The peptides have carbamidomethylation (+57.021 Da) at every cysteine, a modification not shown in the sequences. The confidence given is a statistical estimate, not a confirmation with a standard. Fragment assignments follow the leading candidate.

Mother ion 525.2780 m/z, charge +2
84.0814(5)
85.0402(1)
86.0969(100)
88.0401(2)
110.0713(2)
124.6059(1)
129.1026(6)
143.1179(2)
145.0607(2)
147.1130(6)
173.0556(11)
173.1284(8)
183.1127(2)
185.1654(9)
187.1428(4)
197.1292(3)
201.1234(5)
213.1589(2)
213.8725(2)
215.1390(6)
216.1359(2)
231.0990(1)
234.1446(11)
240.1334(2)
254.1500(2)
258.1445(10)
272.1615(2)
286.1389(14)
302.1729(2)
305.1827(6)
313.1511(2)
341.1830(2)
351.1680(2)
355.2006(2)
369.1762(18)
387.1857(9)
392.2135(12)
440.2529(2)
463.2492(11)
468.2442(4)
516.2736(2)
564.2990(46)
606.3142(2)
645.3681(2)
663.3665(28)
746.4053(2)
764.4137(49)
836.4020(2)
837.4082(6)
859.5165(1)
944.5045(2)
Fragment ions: 84.0814 imm(K-NH3), 86.0969 imm(L/I), 88.0401 a1+, 129.1026 y1-H2O+, 145.0607 a2+, 147.1130 y1+, 173.0556 b2+, 173.1284 int(TV-CO), 183.1127 int(TV-H2O), 187.1428 int(LT-CO), 197.1292 int(LT-H2O), 201.1234 int(TV), 215.1390 int(LT), 216.1359 y2-H2O+, 234.1446 y2+, 254.1500 int(GLT-H2O), 258.1445 a3+, 272.1615 int(GLT), 286.1389 b3+, 302.1729 int(TVT), 305.1827 y3+, 369.1762 b4-H2O+, 387.1857 b4+, 392.2135 y4+, 463.2492 y5+, 468.2442 b5-H2O+, 516.2736 precursor-H2O++, 564.2990 y6+, 663.3665 y7+, 746.4053 y8-H2O+, 764.4137 y8+
Top candidate: DGLTVTASASK, 0.99
PTMs: none
Elemental formula: C43H76N12O18
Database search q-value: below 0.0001
Neutral mass: 1048.541 Da

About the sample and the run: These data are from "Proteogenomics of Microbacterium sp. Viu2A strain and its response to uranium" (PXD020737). organism=Microbacterium sp. Shotgun proteomics of the bacterium Microbacterium sp. Viu2A exposed to 10 µM uranyl nitrate versus an unexposed control. Cells were sampled 30 min, 4 h and 24 h after exposure, and proteins were identified against a database derived from the strain's complete genome. The sample: strain: Viu2A. Digestion protease: trypsin. Data acquired on Q Exactive HF.